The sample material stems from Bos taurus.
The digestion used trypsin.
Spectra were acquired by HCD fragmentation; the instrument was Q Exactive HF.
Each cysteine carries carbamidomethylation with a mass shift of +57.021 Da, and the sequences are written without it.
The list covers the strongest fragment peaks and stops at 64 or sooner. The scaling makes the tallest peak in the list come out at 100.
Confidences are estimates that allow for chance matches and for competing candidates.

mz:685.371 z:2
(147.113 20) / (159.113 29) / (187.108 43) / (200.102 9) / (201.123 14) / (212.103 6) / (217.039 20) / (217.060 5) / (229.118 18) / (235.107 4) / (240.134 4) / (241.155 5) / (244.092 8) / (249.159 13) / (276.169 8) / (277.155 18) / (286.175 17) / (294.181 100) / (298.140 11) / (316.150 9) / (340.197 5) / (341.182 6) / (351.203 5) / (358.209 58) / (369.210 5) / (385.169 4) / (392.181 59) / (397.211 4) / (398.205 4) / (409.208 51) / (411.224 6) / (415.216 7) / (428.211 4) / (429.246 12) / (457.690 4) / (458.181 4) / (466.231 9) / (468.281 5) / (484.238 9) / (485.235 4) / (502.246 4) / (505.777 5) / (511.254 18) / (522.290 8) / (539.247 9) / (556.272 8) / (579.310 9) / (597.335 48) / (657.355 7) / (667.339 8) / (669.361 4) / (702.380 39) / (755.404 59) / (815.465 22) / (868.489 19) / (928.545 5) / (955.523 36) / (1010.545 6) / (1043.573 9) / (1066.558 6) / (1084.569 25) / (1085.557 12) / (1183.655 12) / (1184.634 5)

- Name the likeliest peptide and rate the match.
  SVVESIASPAAPNK (99%)

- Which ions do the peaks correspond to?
    147.11 y1
  159.11 a2
  187.11 b2
  201.12 internal-SI
  212.10 internal-PN
  229.12 internal-VE
  240.13 internal-PAA
  286.18 b3
  298.14 internal-VES-H2O
  316.15 internal-VES
  340.20 y3-H2O
  341.18 y3-NH3
  358.21 y3
  397.21 b4-H2O
  415.22 b4
  429.25 y4
  484.24 b5-H2O
  502.25 b5
  597.34 y6
  667.34 y7-NH3
  755.40 y8
  868.49 y9
  955.52 y10
  1066.56 y11-H2O
  1084.57 y11

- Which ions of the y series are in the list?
  y1, y3, y4, y6, y8, y9, y10 and y11.

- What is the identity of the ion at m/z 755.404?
  The peak at m/z 755.404 belongs to y8, i.e. the last 8 residues (ASPAAPNK), charge 1+.

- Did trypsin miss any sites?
  There are none.